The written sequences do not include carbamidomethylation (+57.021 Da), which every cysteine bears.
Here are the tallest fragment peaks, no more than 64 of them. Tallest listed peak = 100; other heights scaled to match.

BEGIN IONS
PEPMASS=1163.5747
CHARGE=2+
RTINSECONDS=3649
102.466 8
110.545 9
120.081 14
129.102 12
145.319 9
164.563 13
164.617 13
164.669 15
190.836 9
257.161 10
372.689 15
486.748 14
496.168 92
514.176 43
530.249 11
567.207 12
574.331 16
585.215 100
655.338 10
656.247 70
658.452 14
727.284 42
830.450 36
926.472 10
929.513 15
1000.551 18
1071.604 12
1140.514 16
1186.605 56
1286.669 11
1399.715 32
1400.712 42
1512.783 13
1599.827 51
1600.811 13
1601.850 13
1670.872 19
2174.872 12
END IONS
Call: (pyro)-QEESGAAASLNVDAAVQQWLQK [almost certain]
Mods: cyclisation to pyroglutamate on the N-terminus | Formula: C100H156N28O36 | Monoisotopic mass: 2325.1237 Da | Precursor error: +4.8 ppm | Explained intensity: 78% | Bond coverage: 12 of 21 | Taxon: Homo sapiens | Measured neutral mass: 2325.135 Da | Residues the ladder does not order: Q1-G5, N11-V12, W19-K22
Annotation:
129.102  y1-H2O
257.161  y2-H2O
496.168  b5-H2O
514.176  b5
567.207  b6-H2O
574.331  y4
585.215  b6
656.247  b7
727.284  b8
830.450  y6
926.472  y18-H2O^2+
929.513  y7
1000.551  y8
1071.604  y9
1140.514  b12
1186.605  y10
1399.715  y12
1400.712  y12 M+1
1512.783  y13
1599.827  y14
1670.872  y15

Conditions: Sample: Homo sapiens. Sample conditions: material: macrophage secretome; strain: primary macrophages; method: LC-MS/MS, Q Exactive. Peptides were produced with trypsin as the protease. Fragmented using HCD.